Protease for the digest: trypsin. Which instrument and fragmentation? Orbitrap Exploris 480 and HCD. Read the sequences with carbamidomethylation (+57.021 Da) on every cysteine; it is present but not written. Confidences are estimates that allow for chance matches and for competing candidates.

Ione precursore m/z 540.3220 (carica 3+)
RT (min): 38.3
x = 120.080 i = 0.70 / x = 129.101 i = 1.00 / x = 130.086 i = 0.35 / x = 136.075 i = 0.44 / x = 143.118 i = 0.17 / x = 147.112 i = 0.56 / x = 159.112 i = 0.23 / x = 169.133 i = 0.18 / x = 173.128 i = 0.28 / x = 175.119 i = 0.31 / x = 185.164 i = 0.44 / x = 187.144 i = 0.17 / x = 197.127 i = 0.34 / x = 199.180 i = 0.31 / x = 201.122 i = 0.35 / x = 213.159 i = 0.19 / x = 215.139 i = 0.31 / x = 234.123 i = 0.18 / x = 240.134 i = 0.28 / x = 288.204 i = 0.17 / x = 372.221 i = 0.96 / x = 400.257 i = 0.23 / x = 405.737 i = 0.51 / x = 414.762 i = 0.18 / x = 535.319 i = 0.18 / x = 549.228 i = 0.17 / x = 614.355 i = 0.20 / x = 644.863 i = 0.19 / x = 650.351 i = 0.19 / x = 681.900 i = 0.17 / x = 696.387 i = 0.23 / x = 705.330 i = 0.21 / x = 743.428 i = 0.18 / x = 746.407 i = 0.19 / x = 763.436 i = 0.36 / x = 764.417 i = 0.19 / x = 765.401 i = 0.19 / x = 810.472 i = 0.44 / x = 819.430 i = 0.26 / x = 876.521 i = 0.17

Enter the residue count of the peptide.
Peptide length = 14 residues.

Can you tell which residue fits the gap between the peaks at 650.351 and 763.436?
Measured gap 113.085 versus residue mass 113.084: a match to leucine or isoleucine (L/I).

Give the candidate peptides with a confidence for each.
1. KQHVLHIIDFGLAK (90%)

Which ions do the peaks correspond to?
b2-H2O++: 120.080
y1-H2O: 129.101
y1-NH3: 130.086
y1: 147.112
y2-NH3: 201.122
b2-NH3: 240.134
b6++: 372.221
b11++: 644.863
y6: 650.351
y12++: 681.900
b6: 743.428
y7-NH3: 746.407
y7: 763.436
y8: 876.521

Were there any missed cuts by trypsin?
Missed after K1; count 1.

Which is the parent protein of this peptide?
Casein kinase I gamma (csnk-1, Q8WQ99), residues 162 to 175.

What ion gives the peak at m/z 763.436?
m/z 763.436 is labelled y7, which refers to the last 7 residues (IDFGLAK), charge 1+.